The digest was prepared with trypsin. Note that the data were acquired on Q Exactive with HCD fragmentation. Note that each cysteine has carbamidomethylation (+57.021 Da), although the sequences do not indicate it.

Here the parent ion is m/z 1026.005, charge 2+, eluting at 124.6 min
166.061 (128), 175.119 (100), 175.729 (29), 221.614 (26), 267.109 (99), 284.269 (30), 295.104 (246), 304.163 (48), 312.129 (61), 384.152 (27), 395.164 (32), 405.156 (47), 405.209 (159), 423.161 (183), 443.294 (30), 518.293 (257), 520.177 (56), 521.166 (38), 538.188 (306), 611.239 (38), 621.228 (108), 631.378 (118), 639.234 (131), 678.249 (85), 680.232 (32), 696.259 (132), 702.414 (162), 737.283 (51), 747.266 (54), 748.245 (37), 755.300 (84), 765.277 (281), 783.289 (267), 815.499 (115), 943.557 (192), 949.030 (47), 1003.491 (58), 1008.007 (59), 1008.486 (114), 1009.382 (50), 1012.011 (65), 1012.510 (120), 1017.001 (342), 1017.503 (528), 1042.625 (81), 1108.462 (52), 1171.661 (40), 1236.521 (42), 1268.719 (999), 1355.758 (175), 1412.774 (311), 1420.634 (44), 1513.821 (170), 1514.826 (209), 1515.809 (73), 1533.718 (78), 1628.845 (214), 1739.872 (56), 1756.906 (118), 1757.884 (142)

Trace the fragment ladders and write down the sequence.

Precursor m/z 1026.005 at 2+ works out to 2049.995 Da neutral mass.

y ladder, read from the C-terminal end, beginning with water plus a proton (19.018):
y1 175.119: +156.101 = R
y2 304.163: +129.044 = E
y3 405.209: +101.046 = T
y4 518.293: +113.084 = L/I
y5 631.378: +113.085 = L/I
y6 702.414: +71.036 = A
y7 815.499: +113.085 = L/I
y8 943.557: +128.058 = Q
y9 1042.625: +99.068 = V
y10 1171.661: +129.036 = E
y11 1268.719: +97.058 = P
y12 1355.758: +87.039 = S
y13 1412.774: +57.016 = G
y14 1513.821: +101.047 = T
y15 1628.845: +115.024 = D
y16 1756.906: +128.061 = Q
Taking the last y ion from MH+ leaves 294.10 = maybe F + M(+15.99), or M + Y; order not shown

b series from the N-terminal end, starting value H+ (1.007):
b1 166.061: +165.054 = H with the terminal +27.99
b2 295.104: +129.043 = E
b3 423.161: +128.057 = Q
b4 538.188: +115.027 = D
b5 639.234: +101.046 = T
b6 696.259: +57.025 = G
b7 783.289: +87.030 = S
b9 1009.382: +226.093 = maybe E + P; order not shown
b10 1108.462: +99.080 = V
b11 1236.521: +128.059 = Q
b13 1420.634: +184.113 = maybe A + L/I; order not shown
b14 1533.718: +113.084 = L/I

matched_peptide = [Formyl]-HEQDTGSPEVQIAILTER; calculated_mass = 2049.997 Da. The masses do not tell L from I, so that choice is not read from the ladders.

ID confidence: 0.85
Peak labels: 175.119 is y1, 304.163 is y2, 405.209 is y3, 518.293 is y4, 631.378 is y5, 702.414 is y6, 815.499 is y7, 943.557 is y8, 1042.625 is y9, 1171.661 is y10, 1268.719 is y11, 1355.758 is y12, 1412.774 is y13, 1513.821 is y14, 1628.845 is y15, 1756.906 is y16, 166.061 is b1, 295.104 is b2, 423.161 is b3, 538.188 is b4, 639.234 is b5, 696.259 is b6, 783.289 is b7, 1009.382 is b9, 1108.462 is b10, 1236.521 is b11, 1420.634 is b13, 1533.718 is b14, 1739.872 is y16-NH3, 405.156 is b3-H2O, 520.177 is b4-H2O, 521.166 is b4-NH3, 621.228 is b5-H2O, 678.249 is b6-H2O, 765.277 is b7-H2O, 267.109 is a2, 395.164 is a3, 611.239 is a5, 755.300 is a7, 1017.001 is prec-H2O++, 1017.503 is prec-H2O++ isotope, 1514.826 is y14 isotope